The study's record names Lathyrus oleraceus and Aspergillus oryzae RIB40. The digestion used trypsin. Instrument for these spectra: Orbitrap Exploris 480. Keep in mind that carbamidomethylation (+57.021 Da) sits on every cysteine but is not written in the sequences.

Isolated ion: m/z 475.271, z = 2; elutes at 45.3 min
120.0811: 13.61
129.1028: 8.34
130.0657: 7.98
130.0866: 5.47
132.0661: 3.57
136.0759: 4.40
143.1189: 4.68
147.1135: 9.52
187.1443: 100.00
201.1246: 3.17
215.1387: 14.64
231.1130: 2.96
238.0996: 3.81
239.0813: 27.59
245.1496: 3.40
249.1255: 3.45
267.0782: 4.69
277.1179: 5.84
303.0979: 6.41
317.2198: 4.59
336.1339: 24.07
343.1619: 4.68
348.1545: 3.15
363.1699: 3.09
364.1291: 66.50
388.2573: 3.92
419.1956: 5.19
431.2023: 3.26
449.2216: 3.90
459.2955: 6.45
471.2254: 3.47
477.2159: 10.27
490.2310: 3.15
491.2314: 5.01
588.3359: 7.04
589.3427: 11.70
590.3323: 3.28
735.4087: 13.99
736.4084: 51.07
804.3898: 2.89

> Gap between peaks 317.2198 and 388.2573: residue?
Subtraction gives 71.0375, which matches the residue mass of alanine (A) (71.0371).

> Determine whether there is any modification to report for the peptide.
No modification to report.

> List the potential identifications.
1. TLFEAAAVK (confident)

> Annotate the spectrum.
- F immonium, 120.08
- y1-H2O, 129.10
- y1-NH3, 130.09
- y1, 147.11
- a2, 187.14
- b2, 215.14
- y3, 317.22
- int EAAA, 343.16
- int FEA, 348.15
- y4, 388.26
- int FEAA, 419.20
- y5, 459.30
- y6, 588.34
- y7, 735.41